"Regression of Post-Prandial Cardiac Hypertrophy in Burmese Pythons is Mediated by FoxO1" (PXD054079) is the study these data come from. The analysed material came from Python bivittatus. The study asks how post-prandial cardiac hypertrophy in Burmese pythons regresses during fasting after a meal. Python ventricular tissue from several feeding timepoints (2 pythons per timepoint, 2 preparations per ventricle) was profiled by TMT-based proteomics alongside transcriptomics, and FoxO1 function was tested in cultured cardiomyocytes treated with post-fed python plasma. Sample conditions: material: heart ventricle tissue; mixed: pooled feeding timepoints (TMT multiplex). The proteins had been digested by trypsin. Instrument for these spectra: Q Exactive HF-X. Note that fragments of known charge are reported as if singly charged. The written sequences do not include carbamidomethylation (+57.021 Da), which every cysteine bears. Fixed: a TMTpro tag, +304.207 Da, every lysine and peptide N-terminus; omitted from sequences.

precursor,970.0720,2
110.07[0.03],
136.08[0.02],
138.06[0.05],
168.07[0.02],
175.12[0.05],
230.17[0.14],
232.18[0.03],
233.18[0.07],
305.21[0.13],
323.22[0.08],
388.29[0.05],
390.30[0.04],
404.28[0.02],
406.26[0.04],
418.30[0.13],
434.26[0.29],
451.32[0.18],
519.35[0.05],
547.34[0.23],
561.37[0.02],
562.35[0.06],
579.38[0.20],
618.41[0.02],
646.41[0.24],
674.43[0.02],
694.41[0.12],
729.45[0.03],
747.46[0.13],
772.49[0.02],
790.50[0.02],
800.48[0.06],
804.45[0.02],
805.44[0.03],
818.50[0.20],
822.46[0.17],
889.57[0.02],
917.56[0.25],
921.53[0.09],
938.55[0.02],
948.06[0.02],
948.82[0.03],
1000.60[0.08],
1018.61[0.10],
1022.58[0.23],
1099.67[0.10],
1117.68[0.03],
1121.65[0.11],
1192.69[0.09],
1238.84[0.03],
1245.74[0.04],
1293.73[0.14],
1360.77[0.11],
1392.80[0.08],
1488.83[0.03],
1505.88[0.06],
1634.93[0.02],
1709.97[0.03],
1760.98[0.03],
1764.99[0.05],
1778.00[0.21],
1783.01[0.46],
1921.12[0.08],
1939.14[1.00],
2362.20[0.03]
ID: EIVTAVTVQDQK
Probability correct: 0.99
PTMs: only the fixed ones
Theoretical neutral mass: 1938.1283 Da
Neutral mass: 1938.129 Da
Order not shown by the fragments: none
Identified fragments: cleaved tag = 305.21; a1 = 406.26; b1 = 434.26; y1 = 451.32; a2 = 519.35; b2 = 547.34; y2-H2O = 561.37; y2-NH3 = 562.35; y2 = 579.38; a3 = 618.41; b3 = 646.41; y3 = 694.41; b4-H2O = 729.45; b4 = 747.46; a5 = 790.50; b5-H2O = 800.48; y4-H2O = 804.45; y4-NH3 = 805.44; b5 = 818.50; y4 = 822.46; a6 = 889.57; b6 = 917.56; y5 = 921.53; b7-H2O = 1000.60; b7 = 1018.61; y6 = 1022.58; b8-H2O = 1099.67; b8 = 1117.68; y7 = 1121.65; y8 = 1192.69; b9 = 1245.74; y9 = 1293.73; b10 = 1360.77; y10 = 1392.80; b11 = 1488.83; y11 = 1505.88; precursor = 1939.14